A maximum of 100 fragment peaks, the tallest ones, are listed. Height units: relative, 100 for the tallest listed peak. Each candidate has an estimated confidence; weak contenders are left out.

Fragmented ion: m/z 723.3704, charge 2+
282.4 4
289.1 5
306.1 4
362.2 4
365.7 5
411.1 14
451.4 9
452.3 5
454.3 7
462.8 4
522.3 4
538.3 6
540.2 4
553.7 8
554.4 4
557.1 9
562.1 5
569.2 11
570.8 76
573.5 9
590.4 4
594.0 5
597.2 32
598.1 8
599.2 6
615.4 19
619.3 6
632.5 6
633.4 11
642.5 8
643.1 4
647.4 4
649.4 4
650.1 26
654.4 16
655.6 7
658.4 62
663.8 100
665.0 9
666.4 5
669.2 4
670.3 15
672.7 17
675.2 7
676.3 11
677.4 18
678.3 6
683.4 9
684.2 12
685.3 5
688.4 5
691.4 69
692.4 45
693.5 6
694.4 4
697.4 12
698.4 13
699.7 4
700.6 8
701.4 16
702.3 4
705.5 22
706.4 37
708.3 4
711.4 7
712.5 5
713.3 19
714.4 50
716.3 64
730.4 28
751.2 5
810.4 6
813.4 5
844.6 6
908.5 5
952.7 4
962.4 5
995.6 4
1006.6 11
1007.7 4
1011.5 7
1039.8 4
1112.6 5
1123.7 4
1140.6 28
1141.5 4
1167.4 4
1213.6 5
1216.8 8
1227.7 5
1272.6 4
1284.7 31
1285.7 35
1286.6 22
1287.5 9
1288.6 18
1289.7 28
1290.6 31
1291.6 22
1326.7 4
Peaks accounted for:
306.1	y2
522.3	y4
619.3	y5
716.3	y6
362.2	b1
615.4	b3
730.4	b4
1011.5	b7
1140.6	b8
570.8	b8^2
1326.7	b9
663.8	b9^2
698.4	y6-H2O
813.4	y7-H2O
597.2	b3-H2O
713.3	b4-NH3
810.4	b5-NH3
1123.7	b8-NH3
1112.6	a8
714.4	prec-H2O^2
598.1	b3-H2O+i
1141.5	b8+i
Peptide: [TMTpro]-GPRDPPSEWT
P(correct): 0.99
Close rivals: none close
Formula: C58[13C]7H97N15[15N]2O20
Mass error: -0.6 ppm
Intensity explained: 35%
Bond coverage: 8 of 9
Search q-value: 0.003
Protein: Tyrosine-protein phosphatase non-receptor type 12 (PTPN12, Q05209)
Position in protein: 771-780

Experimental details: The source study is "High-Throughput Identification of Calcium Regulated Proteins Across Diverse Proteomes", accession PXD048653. The analysed material came from Homo sapiens. Sample details: strain: HEK293T; material: cell lysate, soluble fraction after heating; treatment: thermal gradient 42-62 °C (PISA); fraction: 3. Digestion enzyme: trypsin. Precursors were fragmented using CID; instrument: Orbitrap Eclipse. Fragment m/z values are accurate only to about 0.5.